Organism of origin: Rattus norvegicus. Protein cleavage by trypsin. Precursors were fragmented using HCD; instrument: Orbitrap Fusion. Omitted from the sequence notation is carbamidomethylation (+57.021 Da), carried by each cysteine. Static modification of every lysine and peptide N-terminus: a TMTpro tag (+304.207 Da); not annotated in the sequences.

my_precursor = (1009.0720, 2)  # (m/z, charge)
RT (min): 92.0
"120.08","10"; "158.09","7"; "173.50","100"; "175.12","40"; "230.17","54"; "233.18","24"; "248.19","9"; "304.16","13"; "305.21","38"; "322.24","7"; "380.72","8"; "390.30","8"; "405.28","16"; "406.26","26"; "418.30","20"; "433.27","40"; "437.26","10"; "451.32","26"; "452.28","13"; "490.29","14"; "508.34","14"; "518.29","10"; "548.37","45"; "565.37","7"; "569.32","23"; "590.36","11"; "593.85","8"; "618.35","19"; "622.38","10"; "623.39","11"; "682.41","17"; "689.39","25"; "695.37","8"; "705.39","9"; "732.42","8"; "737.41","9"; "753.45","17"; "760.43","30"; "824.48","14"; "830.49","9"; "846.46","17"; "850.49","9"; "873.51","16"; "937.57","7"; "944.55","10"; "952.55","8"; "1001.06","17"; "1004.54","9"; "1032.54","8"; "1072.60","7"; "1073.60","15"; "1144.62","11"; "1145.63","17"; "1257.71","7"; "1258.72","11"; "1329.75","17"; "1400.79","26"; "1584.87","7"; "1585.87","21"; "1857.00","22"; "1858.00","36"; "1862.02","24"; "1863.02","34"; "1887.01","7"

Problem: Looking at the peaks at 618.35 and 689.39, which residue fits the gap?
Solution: The gap is 71.04, which matches alanine (A), residue mass 71.04.

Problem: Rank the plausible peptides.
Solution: QGQAALAQLQSVLTER (near certain)

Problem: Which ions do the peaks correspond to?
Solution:
158.09,y_1-NH3
175.12,y_1
304.16,y_2
305.21,whole tag
405.28,a_1
433.27,b_1
490.29,b_2
518.29,y_4
590.36,a_3
618.35,b_3
689.39,b_4
760.43,b_5
873.51,b_6
944.55,b_7
1072.60,b_8
1073.60,y_9
1144.62,y_10
1257.71,y_11
1258.72,y_11 isotope
1400.79,b_11
1584.87,y_15

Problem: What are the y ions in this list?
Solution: y1, y2, y4, y9, y10, y11 and y15.

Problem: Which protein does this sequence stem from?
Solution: Tubulin-specific chaperone C (Tbcc, M0R7S2), residues 111 to 126.

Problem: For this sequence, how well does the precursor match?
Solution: Against the calculated m/z of 1009.0717, the error is +0.3 ppm.